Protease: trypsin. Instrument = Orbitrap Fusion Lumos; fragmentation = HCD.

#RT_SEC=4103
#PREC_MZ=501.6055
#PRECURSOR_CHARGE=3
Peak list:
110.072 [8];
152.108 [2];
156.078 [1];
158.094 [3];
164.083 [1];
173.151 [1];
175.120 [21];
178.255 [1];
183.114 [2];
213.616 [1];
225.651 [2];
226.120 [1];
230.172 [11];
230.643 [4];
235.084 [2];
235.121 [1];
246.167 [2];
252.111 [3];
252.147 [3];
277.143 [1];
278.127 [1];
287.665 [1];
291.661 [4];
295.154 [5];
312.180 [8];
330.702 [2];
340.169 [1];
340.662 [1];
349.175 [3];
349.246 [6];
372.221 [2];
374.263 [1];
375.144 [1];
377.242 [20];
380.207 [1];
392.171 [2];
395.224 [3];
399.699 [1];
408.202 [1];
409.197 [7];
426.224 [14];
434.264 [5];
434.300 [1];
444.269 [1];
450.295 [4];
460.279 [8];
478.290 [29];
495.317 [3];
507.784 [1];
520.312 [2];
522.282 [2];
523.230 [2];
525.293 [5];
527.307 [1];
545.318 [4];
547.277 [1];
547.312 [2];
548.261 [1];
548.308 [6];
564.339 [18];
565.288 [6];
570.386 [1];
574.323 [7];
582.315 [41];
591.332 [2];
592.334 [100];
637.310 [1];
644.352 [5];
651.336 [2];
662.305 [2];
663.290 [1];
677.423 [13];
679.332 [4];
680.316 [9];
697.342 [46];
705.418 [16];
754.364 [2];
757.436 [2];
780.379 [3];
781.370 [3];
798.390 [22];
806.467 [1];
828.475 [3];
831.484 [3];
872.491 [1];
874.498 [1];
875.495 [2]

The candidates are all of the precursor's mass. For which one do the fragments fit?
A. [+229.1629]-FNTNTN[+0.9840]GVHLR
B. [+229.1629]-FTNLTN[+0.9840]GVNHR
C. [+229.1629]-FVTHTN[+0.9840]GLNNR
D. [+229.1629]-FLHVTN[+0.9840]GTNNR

Option B, [+229.1629]-FTNLTN[+0.9840]GVNHR.

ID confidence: 99%
Peak annotations: 110.072 (H immonium) | 158.094 (y1-17) | 175.120 (y1) | 213.616 (y3^2+) | 230.172 (whole tag) | 252.111 (internal NH) | 291.661 (y5^2+) | 295.154 (y2-17) | 312.180 (y2) | 340.662 (y6-17^2+) | 349.175 (y6^2+) | 349.246 (a1) | 377.242 (b1) | 399.699 (y7^2+) | 408.202 (internal GVNH) | 409.197 (y3-17) | 426.224 (y3) | 450.295 (a2) | 460.279 (b2-18) | 478.290 (b2) | 525.293 (y4) | 564.339 (a3) | 565.288 (y5-17) | 574.323 (b3-18) | 582.315 (y5) | 592.334 (b3) | 677.423 (a4) | 680.316 (y6-17) | 697.342 (y6) | 705.418 (b4) | 780.379 (y7-18) | 781.370 (y7-17) | 798.390 (y7) | 806.467 (b5)